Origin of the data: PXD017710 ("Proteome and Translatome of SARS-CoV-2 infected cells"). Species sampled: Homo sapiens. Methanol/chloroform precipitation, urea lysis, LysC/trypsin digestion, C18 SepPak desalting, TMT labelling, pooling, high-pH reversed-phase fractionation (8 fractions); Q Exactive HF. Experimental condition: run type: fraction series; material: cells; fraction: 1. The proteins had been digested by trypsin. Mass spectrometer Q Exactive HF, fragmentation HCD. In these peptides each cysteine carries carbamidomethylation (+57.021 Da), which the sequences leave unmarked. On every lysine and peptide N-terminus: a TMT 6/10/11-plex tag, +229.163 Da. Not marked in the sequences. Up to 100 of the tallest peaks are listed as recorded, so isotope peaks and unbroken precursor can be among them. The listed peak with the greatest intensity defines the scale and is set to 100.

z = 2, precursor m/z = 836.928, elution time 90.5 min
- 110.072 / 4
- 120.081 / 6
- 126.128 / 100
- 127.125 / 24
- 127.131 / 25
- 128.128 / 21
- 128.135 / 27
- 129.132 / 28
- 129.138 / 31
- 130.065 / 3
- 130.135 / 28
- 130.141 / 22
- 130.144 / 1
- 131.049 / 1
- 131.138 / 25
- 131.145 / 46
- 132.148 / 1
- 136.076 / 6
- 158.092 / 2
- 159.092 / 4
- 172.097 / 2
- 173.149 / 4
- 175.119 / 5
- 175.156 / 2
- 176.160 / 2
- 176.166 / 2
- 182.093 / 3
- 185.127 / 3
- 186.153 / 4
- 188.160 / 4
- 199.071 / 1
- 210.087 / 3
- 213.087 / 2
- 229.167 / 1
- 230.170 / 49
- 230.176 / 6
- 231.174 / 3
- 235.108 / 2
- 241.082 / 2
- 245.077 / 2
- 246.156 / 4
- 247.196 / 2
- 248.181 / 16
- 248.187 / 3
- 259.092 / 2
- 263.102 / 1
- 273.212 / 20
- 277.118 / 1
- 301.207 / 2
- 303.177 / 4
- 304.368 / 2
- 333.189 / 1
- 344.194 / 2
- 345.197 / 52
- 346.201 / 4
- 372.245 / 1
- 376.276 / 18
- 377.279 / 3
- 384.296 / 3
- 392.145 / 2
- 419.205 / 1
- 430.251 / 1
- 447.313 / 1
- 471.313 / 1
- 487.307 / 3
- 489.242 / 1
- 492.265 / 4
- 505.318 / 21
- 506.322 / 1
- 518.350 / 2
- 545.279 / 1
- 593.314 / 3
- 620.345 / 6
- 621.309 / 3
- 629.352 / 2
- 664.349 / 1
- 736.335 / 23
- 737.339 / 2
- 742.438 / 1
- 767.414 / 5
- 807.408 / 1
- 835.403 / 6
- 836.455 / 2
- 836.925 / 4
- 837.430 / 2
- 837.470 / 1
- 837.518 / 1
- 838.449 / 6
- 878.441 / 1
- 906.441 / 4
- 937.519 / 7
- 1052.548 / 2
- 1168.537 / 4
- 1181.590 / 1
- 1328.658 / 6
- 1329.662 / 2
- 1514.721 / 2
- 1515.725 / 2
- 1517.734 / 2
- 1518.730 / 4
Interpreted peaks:
* 376.276 = y1
* 505.318 = y2
* 620.345 = y3
* 767.414 = y4
* 937.519 = y6
* 1052.548 = y7
* 1181.590 = y8
* 1328.658 = y9
* 345.197 = b1
* 492.265 = b2
* 621.309 = b3
* 736.335 = b4
* 906.441 = b6
* 1168.537 = b8
* 487.307 = y2-H2O
* 593.314 = a3
* 878.441 = a6
* 836.925 = precursor++
* 235.108 = int(FD-CO)
* 245.077 = int(ED)
* 263.102 = int(FD)
* 277.118 = int(FE)
* 392.145 = int(FED)
* 120.081 = immonium F
* 230.170 = cleaved tag
* 126.128 = reporter ion
* 127.125 = reporter ion
* 127.131 = reporter ion
* 128.128 = reporter ion
* 128.135 = reporter ion
* 129.132 = reporter ion
* 129.138 = reporter ion
* 130.135 = reporter ion
* 130.141 = reporter ion
* 130.144 = reporter ion
* 131.138 = reporter ion
* 131.145 = reporter ion
* 132.148 = reporter ion iso1
* 231.174 = cleaved tag iso1
* 346.201 = b1 iso1
* 377.279 = y1 iso1
* 506.322 = y2 iso1
* 737.339 = b4 iso1
* 837.430 = precursor++ iso1
* 1329.662 = y9 iso1
Ranking:
1. N(deam)FEDVAFDEK [confident, 99%]
Modifications: deamidation on N1
Elemental formula: C70[13C]8H115N13[15N]2O25
Calculated monoisotopic mass: 1671.8398 Da
Backbone bonds with an ion: 8 of 9
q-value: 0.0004
Protein: Protein disulfide-isomerase (P4HB, P07237)
Taxon: Homo sapiens
Neutral mass: 1671.841 Da